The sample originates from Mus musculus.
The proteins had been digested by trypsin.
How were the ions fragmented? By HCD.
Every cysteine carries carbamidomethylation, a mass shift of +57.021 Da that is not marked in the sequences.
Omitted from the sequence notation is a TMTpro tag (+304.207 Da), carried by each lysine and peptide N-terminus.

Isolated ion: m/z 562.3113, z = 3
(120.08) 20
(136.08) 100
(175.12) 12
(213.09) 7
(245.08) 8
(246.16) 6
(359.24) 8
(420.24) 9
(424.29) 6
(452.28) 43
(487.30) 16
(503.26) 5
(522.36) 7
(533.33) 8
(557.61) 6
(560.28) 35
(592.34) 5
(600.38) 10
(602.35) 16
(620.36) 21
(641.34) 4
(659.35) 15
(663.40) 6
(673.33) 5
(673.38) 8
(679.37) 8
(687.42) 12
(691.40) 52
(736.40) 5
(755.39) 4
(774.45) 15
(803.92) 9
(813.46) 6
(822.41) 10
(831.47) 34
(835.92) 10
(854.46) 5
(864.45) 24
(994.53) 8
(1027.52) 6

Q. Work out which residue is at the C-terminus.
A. Residue: arginine (R).

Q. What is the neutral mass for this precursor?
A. A neutral mass of 1683.912 Da follows from (m/z − 1.00728) × 3.

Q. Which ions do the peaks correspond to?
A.
136.08	Imm-Y
175.12	y1
359.24	y3
420.24	b1
487.30	y4
533.33	b2
600.38	y5
602.35	b3-18
620.36	b3
663.40	a4
673.38	b4-18
687.42	y6
691.40	b4
774.45	y7
813.46	y8-18
831.47	y8
854.46	b5
994.53	y9

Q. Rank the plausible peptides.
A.
1) DLSAYGSSIQALR | confident, 99%

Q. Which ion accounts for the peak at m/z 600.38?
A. The peak at m/z 600.38 is the ion y5, which here means the last 5 residues (IQALR), charge 1+.

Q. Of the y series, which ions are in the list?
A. y1, y3, y4, y5, y6, y7, y8 and y9.

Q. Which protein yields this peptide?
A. Spectrin alpha chain, non-erythrocytic 1 (Sptan1, P16546), residues 938 to 950.